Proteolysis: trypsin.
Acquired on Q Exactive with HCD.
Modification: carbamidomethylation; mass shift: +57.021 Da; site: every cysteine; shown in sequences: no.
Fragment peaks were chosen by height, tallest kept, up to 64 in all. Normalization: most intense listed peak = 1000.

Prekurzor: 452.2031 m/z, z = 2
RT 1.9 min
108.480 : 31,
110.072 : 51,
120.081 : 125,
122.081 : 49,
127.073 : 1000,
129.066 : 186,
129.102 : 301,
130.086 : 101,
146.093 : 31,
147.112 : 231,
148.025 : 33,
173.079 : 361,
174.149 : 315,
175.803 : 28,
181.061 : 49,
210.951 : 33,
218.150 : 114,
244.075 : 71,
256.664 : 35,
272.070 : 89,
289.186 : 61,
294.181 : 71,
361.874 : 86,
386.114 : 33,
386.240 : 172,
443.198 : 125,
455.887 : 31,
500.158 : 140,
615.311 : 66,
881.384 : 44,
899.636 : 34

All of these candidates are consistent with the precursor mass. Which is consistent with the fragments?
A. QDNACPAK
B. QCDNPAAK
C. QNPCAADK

B - QCDNPAAK. The b and y ion matches total 2 for A, 5 for B and 1 for C.

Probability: 99%
Fragment matches:
y1-H2O: 129.102
y1-NH3: 130.086
y1: 147.112
y2: 218.150
b2-NH3: 272.070
y3: 289.186
b3-H2O: 386.114
y4: 386.240
prec-H2O²⁺: 443.198
b4-H2O: 500.158
y6: 615.311